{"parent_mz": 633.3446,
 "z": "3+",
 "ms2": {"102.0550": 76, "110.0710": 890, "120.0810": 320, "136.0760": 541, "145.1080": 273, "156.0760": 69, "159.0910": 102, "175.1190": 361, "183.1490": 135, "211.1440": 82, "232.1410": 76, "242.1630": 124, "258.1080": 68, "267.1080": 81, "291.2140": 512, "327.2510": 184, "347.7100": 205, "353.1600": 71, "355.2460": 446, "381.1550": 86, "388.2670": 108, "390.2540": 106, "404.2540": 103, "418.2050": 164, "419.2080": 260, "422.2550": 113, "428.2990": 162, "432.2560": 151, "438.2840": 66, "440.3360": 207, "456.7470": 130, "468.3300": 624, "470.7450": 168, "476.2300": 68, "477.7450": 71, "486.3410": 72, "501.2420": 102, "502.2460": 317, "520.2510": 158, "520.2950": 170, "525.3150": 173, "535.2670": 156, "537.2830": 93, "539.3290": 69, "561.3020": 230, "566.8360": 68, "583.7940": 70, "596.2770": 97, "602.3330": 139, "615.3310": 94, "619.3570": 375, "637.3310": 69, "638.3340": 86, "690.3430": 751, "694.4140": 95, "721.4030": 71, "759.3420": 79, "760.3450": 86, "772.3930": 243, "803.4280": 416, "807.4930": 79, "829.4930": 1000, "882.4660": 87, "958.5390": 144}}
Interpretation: (+144.10)-STVEELHEPIPSLFR, 0.99
Modified residues: an iTRAQ 4-plex tag on the N-terminus
Molecular formula: C83[13C]3H136N21[15N]O26
Backbone bonds with an ion: 10 of 14
Source protein: Twisted gastrulation protein homolog 1 (Twsg1, Q9EP52)
Taxon: Mus musculus
Precursor neutral mass: 1897.012 Da
Residues whose order the peaks leave open: T2-V3, P11-F14
Labelled peaks:
  175.12 y1
  619.36 y5
  829.49 y7
  958.54 y8
  232.14 b1
  432.26 b3
  561.30 b4
  690.34 b5
  803.43 b6
  470.75 b7++
  535.27 b8++
  583.79 b9++
  602.33 y5-NH3
  183.15 internal PI-CO
  211.14 internal PI
  267.11 internal HE
  102.06 immonium E
  110.07 immonium H
  120.08 immonium F
  145.11 whole tag

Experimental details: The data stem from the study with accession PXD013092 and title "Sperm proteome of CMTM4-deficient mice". The sample originates from Mus musculus. Conditions of this sample: material: sperm; itraq mix: Cmtm4 knockout and wild type. Protein cleavage by trypsin. These spectra were measured on Q Exactive.